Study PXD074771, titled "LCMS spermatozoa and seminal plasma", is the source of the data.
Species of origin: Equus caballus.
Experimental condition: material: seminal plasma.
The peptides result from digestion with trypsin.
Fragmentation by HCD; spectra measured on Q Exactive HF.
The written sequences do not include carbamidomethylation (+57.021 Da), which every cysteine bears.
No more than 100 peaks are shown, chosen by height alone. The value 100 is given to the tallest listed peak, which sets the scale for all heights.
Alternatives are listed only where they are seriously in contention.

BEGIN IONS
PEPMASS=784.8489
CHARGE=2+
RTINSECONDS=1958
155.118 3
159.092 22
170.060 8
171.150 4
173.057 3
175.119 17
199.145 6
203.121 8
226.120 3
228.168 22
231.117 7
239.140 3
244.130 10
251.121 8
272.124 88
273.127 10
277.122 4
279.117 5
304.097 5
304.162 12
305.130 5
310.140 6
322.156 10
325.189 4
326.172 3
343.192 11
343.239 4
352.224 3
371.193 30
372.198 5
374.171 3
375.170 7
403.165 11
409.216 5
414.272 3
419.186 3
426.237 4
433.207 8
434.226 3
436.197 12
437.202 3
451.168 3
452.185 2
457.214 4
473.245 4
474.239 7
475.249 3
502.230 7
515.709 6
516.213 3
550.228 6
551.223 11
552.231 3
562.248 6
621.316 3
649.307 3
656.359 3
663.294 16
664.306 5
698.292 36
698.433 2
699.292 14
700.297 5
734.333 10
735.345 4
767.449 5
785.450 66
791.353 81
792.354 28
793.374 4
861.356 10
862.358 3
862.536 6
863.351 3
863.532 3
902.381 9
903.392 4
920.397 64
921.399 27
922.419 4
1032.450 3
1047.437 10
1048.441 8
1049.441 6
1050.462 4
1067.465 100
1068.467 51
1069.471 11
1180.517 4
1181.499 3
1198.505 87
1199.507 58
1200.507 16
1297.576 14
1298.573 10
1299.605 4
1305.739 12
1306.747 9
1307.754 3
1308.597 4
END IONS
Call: GDVVMFEGATEEER, probability 99%
Modified residues: none
Elemental formula: C65H101N17O26S
Error: +0.5 ppm
Share of listed intensity explained: 65%
Cleavages seen: 12 of 13
Protein: Carboxylic ester hydrolase (CES5A, F7C7A8)
Protein positions: 469-482
Organism: Equus caballus
Order not shown by the fragments: G1-D2
Identified fragments: 171.150 int(VV-CO), 173.057 b2, 175.119 y1, 199.145 int(VV), 203.121 int(VM-CO), 231.117 int(VM), 244.130 a3, 251.121 int(MF-CO), 272.124 b3, 273.127 b3 M+1, 279.117 int(MF), 304.162 y2, 371.193 b4, 372.198 b4 M+1, 433.207 y3, 452.185 y8-NH3^2, 474.239 a5, 502.230 b5, 562.248 y4, 649.307 b6, 663.294 y5, 734.333 y6, 791.353 y7, 792.354 y7 M+1, 902.381 y8-H2O, 903.392 y8-H2O M+1, 920.397 y8, 921.399 y8 M+1, 1067.465 y9, 1068.467 y9 M+1, 1069.471 y9 M+2, 1198.505 y10, 1199.507 y10 M+1, 1200.507 y10 M+2, 1297.576 y11, 1298.573 y11 M+1